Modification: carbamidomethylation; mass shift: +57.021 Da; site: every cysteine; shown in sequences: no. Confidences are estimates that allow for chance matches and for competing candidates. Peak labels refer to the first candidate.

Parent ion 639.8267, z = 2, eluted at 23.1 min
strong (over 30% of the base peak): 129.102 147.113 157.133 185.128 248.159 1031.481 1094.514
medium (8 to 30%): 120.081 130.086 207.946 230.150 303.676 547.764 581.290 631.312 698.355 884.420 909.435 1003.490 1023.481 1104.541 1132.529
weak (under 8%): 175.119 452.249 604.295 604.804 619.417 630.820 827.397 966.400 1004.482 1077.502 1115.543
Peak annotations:
* 120.08 = Imm-F
* 129.10 = y_1-H2O
* 130.09 = y_1-NH3
* 147.11 = y_1
* 157.13 = a_2
* 185.13 = b_2
* 230.15 = y_2-H2O
* 248.16 = y_2
* 452.25 = y_4
* 547.76 = y_10^2
* 581.29 = y_5
* 630.82 = precursor-H2O^2
* 631.31 = precursor-NH3^2
* 698.36 = b_7
* 827.40 = b_8
* 884.42 = b_9
* 909.44 = y_8
* 1003.49 = a_10
* 1023.48 = y_9
* 1031.48 = b_10
* 1077.50 = y_10-NH3
* 1094.51 = y_10
* 1104.54 = a_11
* 1132.53 = b_11
Rank 1: AIANGRDEGFTK
How sure: high
Modifications: none | Mass error: +1.9 ppm | Explained intensity: 87% | Bonds covered: 8 of 11 | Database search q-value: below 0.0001 | Measured neutral mass: 1277.639 Da

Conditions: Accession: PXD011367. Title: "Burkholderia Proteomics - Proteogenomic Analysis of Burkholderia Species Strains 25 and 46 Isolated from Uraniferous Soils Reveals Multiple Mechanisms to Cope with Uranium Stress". Organism(s): Burkholderia sp. H5.7(2011). Recorded for this sample: strain: SRS-46; genome: SAMN08567954; material: cells; treatment: untreated (no uranium); dose: 0 µM uranium; time: 1 day; medium: 4 M medium with 0.04% yeast extract. The peptides result from digestion with trypsin. Measurements were performed with Q Exactive as the instrument.